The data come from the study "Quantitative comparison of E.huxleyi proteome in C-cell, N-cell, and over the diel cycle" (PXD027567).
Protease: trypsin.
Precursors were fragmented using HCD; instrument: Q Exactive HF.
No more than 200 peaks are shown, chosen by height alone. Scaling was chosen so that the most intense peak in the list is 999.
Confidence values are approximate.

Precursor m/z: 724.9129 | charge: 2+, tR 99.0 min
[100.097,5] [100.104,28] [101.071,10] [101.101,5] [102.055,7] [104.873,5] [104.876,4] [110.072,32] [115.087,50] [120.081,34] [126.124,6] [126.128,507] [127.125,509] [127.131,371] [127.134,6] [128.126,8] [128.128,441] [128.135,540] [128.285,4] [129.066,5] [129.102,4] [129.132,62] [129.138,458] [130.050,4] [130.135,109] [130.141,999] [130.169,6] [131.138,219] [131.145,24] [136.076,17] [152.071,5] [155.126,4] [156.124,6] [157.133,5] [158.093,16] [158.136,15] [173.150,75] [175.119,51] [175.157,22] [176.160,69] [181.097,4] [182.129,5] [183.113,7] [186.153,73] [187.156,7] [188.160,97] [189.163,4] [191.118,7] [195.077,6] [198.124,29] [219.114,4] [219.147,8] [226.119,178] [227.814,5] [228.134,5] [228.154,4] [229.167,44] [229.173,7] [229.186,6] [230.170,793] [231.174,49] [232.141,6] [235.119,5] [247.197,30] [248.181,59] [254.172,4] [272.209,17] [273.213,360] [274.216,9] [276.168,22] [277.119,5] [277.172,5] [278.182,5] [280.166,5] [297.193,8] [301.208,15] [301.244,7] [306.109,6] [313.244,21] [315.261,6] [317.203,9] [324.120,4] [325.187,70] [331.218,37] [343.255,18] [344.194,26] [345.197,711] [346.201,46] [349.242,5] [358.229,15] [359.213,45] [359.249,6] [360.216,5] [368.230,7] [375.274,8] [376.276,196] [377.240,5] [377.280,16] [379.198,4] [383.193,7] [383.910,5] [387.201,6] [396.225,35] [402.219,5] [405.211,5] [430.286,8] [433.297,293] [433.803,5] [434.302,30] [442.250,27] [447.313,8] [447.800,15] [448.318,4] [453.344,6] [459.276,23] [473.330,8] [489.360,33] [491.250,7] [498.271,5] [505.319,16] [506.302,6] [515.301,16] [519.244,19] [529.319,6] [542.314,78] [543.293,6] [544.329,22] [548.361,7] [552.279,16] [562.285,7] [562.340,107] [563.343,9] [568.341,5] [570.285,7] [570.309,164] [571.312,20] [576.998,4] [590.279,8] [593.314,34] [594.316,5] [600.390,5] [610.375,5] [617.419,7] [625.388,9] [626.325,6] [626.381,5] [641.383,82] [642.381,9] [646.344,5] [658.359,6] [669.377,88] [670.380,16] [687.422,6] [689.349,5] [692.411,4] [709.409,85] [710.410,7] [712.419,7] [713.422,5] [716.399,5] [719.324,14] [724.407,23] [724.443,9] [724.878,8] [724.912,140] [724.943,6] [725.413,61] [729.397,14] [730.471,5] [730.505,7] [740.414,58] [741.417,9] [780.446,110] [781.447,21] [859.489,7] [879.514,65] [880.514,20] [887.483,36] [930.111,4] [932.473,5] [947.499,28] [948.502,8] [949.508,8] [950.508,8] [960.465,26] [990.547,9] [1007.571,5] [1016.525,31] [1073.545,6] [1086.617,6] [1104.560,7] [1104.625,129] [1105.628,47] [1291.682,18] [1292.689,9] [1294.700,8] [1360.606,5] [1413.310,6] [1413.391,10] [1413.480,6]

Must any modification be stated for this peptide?
Yes, report a TMT 6/10/11-plex tag on the N-terminus and a TMT 6/10/11-plex tag on K9.

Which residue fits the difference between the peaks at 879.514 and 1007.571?
Observed difference: 128.057. Matching residue: glutamine (Q). Residue mass: 128.059.

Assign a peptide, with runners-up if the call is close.
[TMT6plex]-DPQVAFEGK[TMT6plex]
Confidence: secure

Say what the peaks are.
101.071 Imm-Q, 102.055 Imm-E, 120.081 Imm-F, 126.124 tag reporter, 126.128 tag reporter, 127.125 tag reporter, 127.131 tag reporter, 127.134 tag reporter, 128.126 tag reporter, 128.128 tag reporter, 128.135 tag reporter, 129.132 tag reporter, 129.138 tag reporter, 130.135 tag reporter, 130.141 tag reporter, 131.138 tag reporter, 131.145 tag reporter, 191.118 internal AF-CO, 198.124 internal PQ-CO, 219.114 internal AF, 226.119 internal PQ, 228.134 internal QV, 230.170 intact tag, 231.174 intact tag 13C, 277.119 internal FE, 317.203 a1, 325.187 internal PQV, 345.197 b1, 346.201 b1 13C, 359.249 y1-NH3, 376.276 y1, 377.280 y1 13C, 396.225 internal PQVA, 433.297 y2, 434.302 y2 13C, 442.250 b2, 542.314 a3, 543.293 internal PQVAF, 544.329 y3-H2O, 562.340 y3, 563.343 y3 13C, 570.309 b3, 571.312 b3 13C, 641.383 a4, 642.381 a4 13C, 669.377 b4, 670.380 b4 13C, 709.409 y4, 710.410 y4 13C, 712.419 a5, 713.422 a5 13C, 716.399 precursor-NH3++, 724.912 precursor++, 725.413 precursor++ 13C, 740.414 b5, 741.417 b5 13C, 780.446 y5, 781.447 y5 13C, 859.489 a6, 879.514 y6, 880.514 y6 13C, 887.483 b6, 990.547 y7-NH3, 1007.571 y7, 1016.525 b7, 1073.545 b8, 1086.617 y8-H2O, 1104.625 y8, 1105.628 y8 13C

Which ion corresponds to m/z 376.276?
The identity of the m/z 376.276 peak is y1: the last residue (K), charge 1+.

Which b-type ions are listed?
b1, b2, b3, b4, b5, b6, b7 and b8.

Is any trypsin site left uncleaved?
None were missed.

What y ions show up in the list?
y1, y2, y3, y4, y5, y6, y7 and y8.